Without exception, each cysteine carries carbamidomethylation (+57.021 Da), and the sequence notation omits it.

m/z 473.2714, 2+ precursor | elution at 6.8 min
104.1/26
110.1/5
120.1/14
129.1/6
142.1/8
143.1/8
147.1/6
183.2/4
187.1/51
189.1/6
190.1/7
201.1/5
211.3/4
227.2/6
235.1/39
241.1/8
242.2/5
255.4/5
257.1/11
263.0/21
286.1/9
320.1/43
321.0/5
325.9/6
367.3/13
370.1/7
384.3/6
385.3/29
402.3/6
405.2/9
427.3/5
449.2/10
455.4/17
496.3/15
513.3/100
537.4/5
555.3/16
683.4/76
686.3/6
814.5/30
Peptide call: MMGIPIRK 99%
PTMs: none; Precursor mass error: -1.8 ppm; Residues whose order the peaks leave open: P5-R7
Peaks accounted for: 129.1 (y1-H2O); 147.1 (y1); 235.1 (a2); 257.1 (y4++); 263.0 (b2); 286.1 (y2-NH3); 320.1 (b3); 405.2 (a4); 496.3 (y4-NH3); 513.3 (y4); 683.4 (y6); 814.5 (y7)

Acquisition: Digestion protease: trypsin. Instrument | Orbitrap Fusion Lumos. The fragment scans are low resolution (about ±0.5 m/z).